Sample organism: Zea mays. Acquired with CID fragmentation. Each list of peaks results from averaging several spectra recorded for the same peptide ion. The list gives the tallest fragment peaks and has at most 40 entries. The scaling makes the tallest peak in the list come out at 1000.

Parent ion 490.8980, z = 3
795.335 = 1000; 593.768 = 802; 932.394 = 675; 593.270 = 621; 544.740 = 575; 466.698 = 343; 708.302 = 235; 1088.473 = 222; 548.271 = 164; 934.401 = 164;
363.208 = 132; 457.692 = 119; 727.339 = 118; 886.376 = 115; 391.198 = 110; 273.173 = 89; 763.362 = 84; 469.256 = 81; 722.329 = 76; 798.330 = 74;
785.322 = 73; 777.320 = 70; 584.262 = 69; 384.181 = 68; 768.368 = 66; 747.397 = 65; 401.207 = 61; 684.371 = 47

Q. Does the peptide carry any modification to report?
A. Yes, it bears carbamidomethylation on C9.

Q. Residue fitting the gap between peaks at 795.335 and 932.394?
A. Spacing 137.059 -> histidine (H), residue mass 137.059.

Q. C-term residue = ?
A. That is arginine (R).

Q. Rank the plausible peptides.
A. EGVPGVHSC(cam)FEPR
Confidence in the match: confident, 99%
Other candidates: nothing close

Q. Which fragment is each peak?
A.
| m/z | ion |
|---|---|
| 384.181 | y3-17 |
| 391.198 | int PGVH |
| 401.207 | y3 |
| 457.692 | y7-18^2+ |
| 466.698 | y7^2+ |
| 544.740 | y9^2+ |
| 548.271 | y4 |
| 584.262 | y10-18^2+ |
| 593.270 | y10^2+ |
| 593.768 | y10^2+ iso1 |
| 708.302 | y5 |
| 763.362 | b8 |
| 777.320 | y6-18 |
| 795.335 | y6 |
| 932.394 | y7 |
| 1088.473 | y9 |

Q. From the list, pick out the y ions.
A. y3, y4, y5, y6, y7, y9 and y10.